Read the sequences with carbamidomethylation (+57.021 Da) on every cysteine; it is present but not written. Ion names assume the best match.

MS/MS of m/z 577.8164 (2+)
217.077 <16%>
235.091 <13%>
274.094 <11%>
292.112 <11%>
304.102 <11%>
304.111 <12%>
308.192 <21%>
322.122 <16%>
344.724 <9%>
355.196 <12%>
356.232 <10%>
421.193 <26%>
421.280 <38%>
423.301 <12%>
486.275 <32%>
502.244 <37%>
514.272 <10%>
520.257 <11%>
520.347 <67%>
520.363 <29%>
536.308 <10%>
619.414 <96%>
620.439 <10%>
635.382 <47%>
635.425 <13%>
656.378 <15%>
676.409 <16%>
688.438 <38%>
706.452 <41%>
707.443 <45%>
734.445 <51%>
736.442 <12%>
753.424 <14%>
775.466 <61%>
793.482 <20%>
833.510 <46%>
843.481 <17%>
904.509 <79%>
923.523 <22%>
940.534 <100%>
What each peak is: 235.091 = y2 | 322.122 = y3 | 421.193 = y4 | 520.257 = y5 | 843.481 = y8 | 940.534 = y9 | 635.382 = b6 | 734.445 = b7 | 833.510 = b8 | 304.111 = y3-H2O | 502.244 = y5-H2O | 706.452 = a7 | 421.280 = internal PPLL | 520.347 = internal PPLLV | 619.414 = internal PPLLVV
Call: DVPPLLVVSSE (confidence 0.99)
Mods: none
Mass error: -4.2 ppm
Cleavages seen: 6 of 10
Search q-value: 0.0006
Measured neutral mass: 1153.618 Da

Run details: In terms of species, the sample is from Caulobacter vibrioides NA1000. Experimental condition: strain: NA1000; medium: PYE. The proteins had been digested by trypsin. The instrument in this experiment was timsTOF Pro.